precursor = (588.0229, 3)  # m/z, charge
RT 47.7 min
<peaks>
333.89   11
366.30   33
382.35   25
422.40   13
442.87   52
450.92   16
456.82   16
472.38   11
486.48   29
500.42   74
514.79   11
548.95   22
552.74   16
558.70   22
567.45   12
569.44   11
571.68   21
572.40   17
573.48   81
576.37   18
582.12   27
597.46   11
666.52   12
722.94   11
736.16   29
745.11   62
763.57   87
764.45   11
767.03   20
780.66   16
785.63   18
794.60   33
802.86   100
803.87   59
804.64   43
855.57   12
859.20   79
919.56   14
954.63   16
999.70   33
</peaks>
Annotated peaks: 472.38 is y4, 569.44 is y5, 666.52 is y6, 333.89 is y6++, 763.57 is y7, 382.35 is y7++, 919.56 is y9, 552.74 is y10++, 422.40 is b6++, 450.92 is b7++, 999.70 is b8, 500.42 is b8++, 548.95 is b9++, 597.46 is b10++, 745.11 is b13++, 794.60 is b14++, 736.16 is b13-H2O++, 785.63 is b14-H2O++, 582.12 is precursor-H2O+++, 764.45 is y7 iso1
Match: [+229.1629]-GATVTR[+28.0313]GVPPPPTVR
Posterior probability: 85%
Competing matches: none
Modifications: a TMT 6/10/11-plex tag on the N-terminus and dimethylation on R6
Chemical formula: C76[13C]4H137N22[15N]O21
Matched intensity: 45%
Backbone bonds with an ion: 9 of 14
Protein: KH domain-containing, RNA-binding, signal transduction-associated protein 1 (KHDRBS1, Q07666)
Location: 326-340
Taxon: Homo sapiens
Order not fixed by the main ion series: G1-T5, P12-T13

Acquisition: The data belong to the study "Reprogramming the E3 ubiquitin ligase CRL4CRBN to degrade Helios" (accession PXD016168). Source species: Homo sapiens. Experimental condition: run type: fraction series; strain: Jurkat; material: cells; health: T-cell acute lymphoblastic leukemia cell line; time: 4 hours; tmt channels: vehicle (DMSO) x3, ALV1 1 µM, ALV2 1 µM; fraction: 21. Proteins were proteolysed with trypsin. Spectra were recorded on Orbitrap Fusion Lumos using CID fragmentation. MS2 resolution: low (0.5 m/z tolerance).